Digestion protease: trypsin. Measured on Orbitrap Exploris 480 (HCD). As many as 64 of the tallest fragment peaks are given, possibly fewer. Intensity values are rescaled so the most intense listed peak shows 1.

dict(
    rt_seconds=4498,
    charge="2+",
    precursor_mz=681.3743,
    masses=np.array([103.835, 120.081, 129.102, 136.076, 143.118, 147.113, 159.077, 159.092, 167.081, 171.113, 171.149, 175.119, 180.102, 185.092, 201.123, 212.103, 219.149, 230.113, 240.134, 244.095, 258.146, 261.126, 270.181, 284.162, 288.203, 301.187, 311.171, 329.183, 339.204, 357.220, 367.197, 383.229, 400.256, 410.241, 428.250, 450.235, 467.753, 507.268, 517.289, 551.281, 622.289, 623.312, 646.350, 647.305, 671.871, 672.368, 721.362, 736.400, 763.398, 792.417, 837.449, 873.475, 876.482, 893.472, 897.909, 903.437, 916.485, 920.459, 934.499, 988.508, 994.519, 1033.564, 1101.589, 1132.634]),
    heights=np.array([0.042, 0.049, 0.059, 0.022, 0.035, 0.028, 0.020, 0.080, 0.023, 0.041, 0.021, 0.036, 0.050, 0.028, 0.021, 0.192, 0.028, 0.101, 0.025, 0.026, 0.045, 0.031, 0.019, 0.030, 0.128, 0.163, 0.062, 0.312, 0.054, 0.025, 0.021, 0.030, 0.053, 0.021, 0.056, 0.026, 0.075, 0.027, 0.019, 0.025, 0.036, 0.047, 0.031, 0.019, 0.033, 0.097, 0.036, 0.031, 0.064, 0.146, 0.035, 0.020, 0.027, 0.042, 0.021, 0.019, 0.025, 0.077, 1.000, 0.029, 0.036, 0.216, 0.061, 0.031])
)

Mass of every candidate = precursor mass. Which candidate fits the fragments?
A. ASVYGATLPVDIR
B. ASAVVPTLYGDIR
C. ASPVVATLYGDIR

ASAVVPTLYGDIR, option B. Matched b and y ion counts: 5 for A, 14 for B and 6 for C.

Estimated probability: 0.99
Annotated peaks: 934.499 -> y8, 329.183 -> b4, 1033.564 -> y9, 212.103 -> b3-H2O, 301.187 -> a4, 288.203 -> y2, 230.113 -> b3, 672.368 -> parent-H2O++, 467.753 -> y8++, 311.171 -> b4-H2O, 428.250 -> b5, 400.256 -> a5, 623.312 -> y5, 258.146 -> internal SAV, 171.113 -> internal AV, 175.119 -> y1, 837.449 -> y7, 143.118 -> internal AV-CO, 736.400 -> y6, 1132.634 -> y10, 916.485 -> y8-H2O, 240.134 -> internal SAV-H2O, 136.076 -> imm(Y), 410.241 -> b5-H2O, 159.077 -> b2, 270.181 -> internal AVV, 517.289 -> y9++, 647.305 -> internal PTLYGD
Likely also present: LM[+15.9949]LDNLTLQER, charge 2, m/z 681.36; its peaks: 261.126 -> b2, 646.350 -> y5, 873.475 -> y7, 988.508 -> y8, 1101.589 -> y9